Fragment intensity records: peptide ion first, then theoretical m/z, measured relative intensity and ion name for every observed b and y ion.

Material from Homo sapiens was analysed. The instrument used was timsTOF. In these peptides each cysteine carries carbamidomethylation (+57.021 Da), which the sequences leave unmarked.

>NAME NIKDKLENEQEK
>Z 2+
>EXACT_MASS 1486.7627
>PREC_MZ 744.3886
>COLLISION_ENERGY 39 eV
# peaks
356.229/64 [b3]
599.351/33 [b5]
647.299/100 [y5]
776.342/51 [y6]
841.478/75 [b7]
889.426/83 [y7]
1017.521/56 [y8]
1132.548/65 [y9]

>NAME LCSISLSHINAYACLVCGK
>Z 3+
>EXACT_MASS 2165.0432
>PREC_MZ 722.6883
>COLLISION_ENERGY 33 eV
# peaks
274.122/27 [b2]
364.165/71 [y3]
463.233/30 [y4]
506.268/58 [b9^2]
576.317/51 [y5]
598.808/60 [b11^2]
634.810/56 [y11^2]
680.340/59 [b12^2]
703.339/29 [y12^2]
736.348/32 [y6]
746.855/45 [y13^2]
795.874/46 [b14^2]
807.385/24 [y7]
846.913/33 [y15^2]
898.445/24 [b8]
903.456/38 [y16^2]
946.971/100 [y17^2]
970.448/52 [y8]
981.965/47 [b17^2]
1026.987/11 [y18^2]
1041.486/14 [y9]
1155.529/5 [y10]
1430.710/18 [b13]

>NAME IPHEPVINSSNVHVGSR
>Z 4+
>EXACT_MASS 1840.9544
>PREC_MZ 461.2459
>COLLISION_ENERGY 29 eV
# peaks
262.151/41 [y2]
278.154/67 [y5^2]
319.172/12 [y3]
348.203/32 [b3]
418.241/55 [y4]
428.225/63 [y8^2]
477.246/14 [b4]
528.763/62 [y10^2]
555.300/100 [y5]
574.298/35 [b5]
644.338/12 [b12^2]
654.368/16 [y6]
673.367/43 [b6]
768.411/35 [y7]
786.451/14 [b7]
855.443/26 [y8]
900.494/23 [b8]
1056.518/14 [y10]

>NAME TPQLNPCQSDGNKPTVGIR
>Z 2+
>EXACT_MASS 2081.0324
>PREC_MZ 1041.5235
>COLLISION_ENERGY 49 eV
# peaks
554.293/86 [b5]
770.488/93 [y7]
941.553/100 [y9]
1143.612/45 [y11]
1642.797/13 [y15]

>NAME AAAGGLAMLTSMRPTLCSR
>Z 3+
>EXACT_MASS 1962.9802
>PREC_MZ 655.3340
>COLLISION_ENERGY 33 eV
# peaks
328.162/46 [b5]
441.246/74 [b6]
512.283/65 [b7]
554.273/64 [y9^2]
604.797/55 [y10^2]
636.313/34 [y5]
661.339/73 [y11^2]
726.860/100 [y12^2]
733.366/45 [y6]
762.378/90 [y13^2]
818.920/69 [y14^2]
847.431/79 [y15^2]
875.942/85 [y16^2]
895.442/64 [b18^2]
911.460/45 [y17^2]
1075.527/33 [b12]